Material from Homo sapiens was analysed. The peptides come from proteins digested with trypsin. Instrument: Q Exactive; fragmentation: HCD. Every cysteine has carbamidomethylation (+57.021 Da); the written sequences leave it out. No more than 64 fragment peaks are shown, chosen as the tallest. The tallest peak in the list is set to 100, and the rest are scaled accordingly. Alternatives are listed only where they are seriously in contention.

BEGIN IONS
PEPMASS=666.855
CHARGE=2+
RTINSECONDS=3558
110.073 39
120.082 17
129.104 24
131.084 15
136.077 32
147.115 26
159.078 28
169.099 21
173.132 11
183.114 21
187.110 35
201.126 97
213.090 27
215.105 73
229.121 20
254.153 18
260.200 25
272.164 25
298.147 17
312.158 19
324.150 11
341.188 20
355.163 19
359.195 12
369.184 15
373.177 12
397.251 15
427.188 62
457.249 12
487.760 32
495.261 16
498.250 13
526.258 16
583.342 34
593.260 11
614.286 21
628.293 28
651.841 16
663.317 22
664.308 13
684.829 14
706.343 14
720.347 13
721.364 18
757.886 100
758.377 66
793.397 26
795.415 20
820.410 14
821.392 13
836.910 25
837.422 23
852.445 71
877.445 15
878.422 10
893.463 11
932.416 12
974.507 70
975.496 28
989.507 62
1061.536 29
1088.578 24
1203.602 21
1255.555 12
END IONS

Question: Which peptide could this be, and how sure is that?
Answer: TGLSPGVTYYFK
Certainty: very strong, 99%

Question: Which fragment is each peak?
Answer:
  147.115 y1
  457.249 y3
  721.364 y5
  877.445 y7
  974.507 y8
  487.760 y8 2+
  1061.536 y9
  159.078 b2
  272.164 b3
  359.195 b4
  129.104 y1-H2O
  254.153 b3-H2O
  341.188 b4-H2O
  495.261 b6-H2O
  131.084 a2
  120.082 F immonium
  136.077 Y immonium

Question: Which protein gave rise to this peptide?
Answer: Fibronectin (FN1, P02751), residues 965 to 976.

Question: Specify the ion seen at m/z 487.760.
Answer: The identity of the m/z 487.760 peak is y8 2+: the last 8 residues (PGVTYYFK), charge 2+.